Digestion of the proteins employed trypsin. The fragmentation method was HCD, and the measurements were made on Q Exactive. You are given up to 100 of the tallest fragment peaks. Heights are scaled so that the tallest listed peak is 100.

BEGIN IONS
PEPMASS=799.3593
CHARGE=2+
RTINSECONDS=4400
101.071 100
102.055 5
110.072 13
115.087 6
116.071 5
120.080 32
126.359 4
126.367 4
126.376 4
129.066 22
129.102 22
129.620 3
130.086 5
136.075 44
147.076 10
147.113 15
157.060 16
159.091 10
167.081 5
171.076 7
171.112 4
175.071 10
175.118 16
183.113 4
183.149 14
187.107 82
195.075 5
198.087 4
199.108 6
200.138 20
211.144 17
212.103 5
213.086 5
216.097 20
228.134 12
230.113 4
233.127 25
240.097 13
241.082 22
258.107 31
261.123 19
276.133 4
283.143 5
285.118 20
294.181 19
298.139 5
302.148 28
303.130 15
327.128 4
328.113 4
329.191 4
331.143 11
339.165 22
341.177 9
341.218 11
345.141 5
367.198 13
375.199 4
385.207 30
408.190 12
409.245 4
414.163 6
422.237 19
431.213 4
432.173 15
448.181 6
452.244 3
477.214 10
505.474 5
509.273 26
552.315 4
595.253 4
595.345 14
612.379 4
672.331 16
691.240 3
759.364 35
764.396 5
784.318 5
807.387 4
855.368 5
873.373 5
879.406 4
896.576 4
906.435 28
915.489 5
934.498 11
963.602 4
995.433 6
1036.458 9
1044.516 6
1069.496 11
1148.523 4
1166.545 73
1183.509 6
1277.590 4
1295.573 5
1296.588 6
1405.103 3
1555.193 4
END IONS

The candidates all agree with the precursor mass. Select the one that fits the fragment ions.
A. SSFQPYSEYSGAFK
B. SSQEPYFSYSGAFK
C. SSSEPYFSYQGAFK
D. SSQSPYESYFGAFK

Candidate B. Counting the matched b and y ions gives 7 for A, 13 for B, 4 for C and 6 for D.

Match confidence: confident
What each peak is:
101.071 → immonium Q
102.055 → immonium E
120.080 → immonium F
129.102 → y1-H2O
130.086 → y1-NH3
136.075 → immonium Y
147.076 → a2
147.113 → y1
157.060 → b2-H2O
175.071 → b2
198.087 → SGA-H2O internal
216.097 → SGA internal
276.133 → GAF internal
285.118 → b3-H2O
294.181 → y2
303.130 → b3
327.128 → SQE-H2O internal
345.141 → SQE internal
408.190 → PYF internal
414.163 → b4-H2O
422.237 → y4
432.173 → b4
509.273 → y5
672.331 → y6
759.364 → y7
906.435 → y8
1069.496 → y9
1148.523 → y10-H2O
1166.545 → y10
1277.590 → y11-H2O
1295.573 → y11